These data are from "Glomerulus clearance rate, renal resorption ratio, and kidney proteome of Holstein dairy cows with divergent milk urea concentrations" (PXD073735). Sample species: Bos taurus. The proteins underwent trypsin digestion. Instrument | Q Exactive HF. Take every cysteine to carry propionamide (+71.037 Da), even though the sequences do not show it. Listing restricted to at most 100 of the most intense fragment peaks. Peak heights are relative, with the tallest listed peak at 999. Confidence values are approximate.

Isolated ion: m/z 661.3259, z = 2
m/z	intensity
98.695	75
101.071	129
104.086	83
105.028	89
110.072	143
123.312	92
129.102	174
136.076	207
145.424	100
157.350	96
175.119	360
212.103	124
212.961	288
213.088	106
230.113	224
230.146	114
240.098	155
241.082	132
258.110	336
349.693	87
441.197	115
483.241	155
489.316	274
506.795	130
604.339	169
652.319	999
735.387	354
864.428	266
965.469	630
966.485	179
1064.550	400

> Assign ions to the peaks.
101.071 [a1], 175.119 [y1], 230.113 [a2], 240.098 [b2-H2O], 241.082 [b2-NH3], 258.110 [b2], 441.197 [b4-NH3], 483.241 [y8++], 489.316 [y4], 604.339 [y5], 652.319 [precursor-H2O++], 735.387 [y6], 864.428 [y7], 965.469 [y8], 1064.550 [y9]

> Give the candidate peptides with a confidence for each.
QEVTEMDSVKR, 99%

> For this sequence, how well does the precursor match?
The calculated m/z equals 661.3245; accordingly, the error equals +2.2 ppm.